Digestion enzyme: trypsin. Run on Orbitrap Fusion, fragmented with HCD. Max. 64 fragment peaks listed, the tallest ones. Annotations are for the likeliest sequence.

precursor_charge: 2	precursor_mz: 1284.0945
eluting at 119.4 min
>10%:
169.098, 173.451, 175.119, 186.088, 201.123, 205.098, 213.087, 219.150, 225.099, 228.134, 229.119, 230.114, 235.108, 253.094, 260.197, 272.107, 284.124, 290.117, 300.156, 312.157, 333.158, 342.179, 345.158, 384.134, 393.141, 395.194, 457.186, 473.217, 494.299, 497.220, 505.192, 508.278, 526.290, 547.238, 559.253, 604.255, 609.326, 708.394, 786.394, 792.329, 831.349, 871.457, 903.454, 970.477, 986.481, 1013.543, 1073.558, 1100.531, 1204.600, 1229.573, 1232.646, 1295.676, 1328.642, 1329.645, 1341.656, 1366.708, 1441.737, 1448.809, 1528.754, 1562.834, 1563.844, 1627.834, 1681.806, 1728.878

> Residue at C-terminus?
Lysine, written K.

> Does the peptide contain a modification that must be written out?
Reportable modification: yes; carbamidomethylation on C9.

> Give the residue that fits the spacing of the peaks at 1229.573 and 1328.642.
They sit 99.069 apart, and that matches valine (V) (residue mass 99.068).

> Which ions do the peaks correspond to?
internal GAG at 186.088, a2 at 205.098, internal TGA at 230.114, y2 at 260.197, b3-18 at 272.107, b3 at 290.117, internal GAGF at 333.158, internal NDY at 393.141, y4 at 494.299, b6-18 at 547.238, b7-18 at 604.255, y5 at 609.326, y6 at 708.394, y7 at 871.457, y8 at 986.481, y9 at 1100.531, y10 at 1229.573, y11 at 1328.642, y11 iso1 at 1329.645, y12 at 1441.737, y13 at 1528.754, y14 at 1627.834, y15 at 1728.878

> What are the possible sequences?
1) MTGAGFGGC(+57.02)TVSIVENDYVDSFIK (confidence 0.99)

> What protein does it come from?
Galactokinase (galK, Q8RHD0), residues 337 to 360.